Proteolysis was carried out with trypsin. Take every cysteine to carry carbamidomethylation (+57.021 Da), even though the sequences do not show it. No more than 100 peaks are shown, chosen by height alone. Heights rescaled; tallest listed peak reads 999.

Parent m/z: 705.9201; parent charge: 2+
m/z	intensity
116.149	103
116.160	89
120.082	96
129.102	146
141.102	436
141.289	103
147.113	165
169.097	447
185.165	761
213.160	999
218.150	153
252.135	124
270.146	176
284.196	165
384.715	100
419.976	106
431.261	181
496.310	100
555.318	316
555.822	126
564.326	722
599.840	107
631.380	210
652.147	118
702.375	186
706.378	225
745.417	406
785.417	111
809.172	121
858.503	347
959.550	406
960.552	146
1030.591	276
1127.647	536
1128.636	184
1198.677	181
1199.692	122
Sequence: VLAPATLNTVAAAAK
How sure: firm, 99%
PTMs: none; Chemical formula: C63H111N17O19; Calculated monoisotopic mass: 1409.8242 Da; Share of listed intensity explained: 81%; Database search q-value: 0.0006; Order taken from the database: V1-L2, T9-V10
Ion assignments: 147.113 is y1; 218.150 is y2; 431.261 is y5; 631.380 is y7; 745.417 is y8; 858.503 is y9; 959.550 is y10; 1030.591 is y11; 1127.647 is y12; 564.326 is y12 2+; 1198.677 is y13; 599.840 is y13 2+; 213.160 is b2; 284.196 is b3; 129.102 is y1-H2O; 555.318 is y12-H2O 2+; 185.165 is a2; 141.102 is internal AP-CO; 169.097 is internal AP; 252.135 is internal PAT-H2O; 270.146 is internal PAT; 555.822 is y12-H2O 2+ isotope; 960.552 is y10 isotope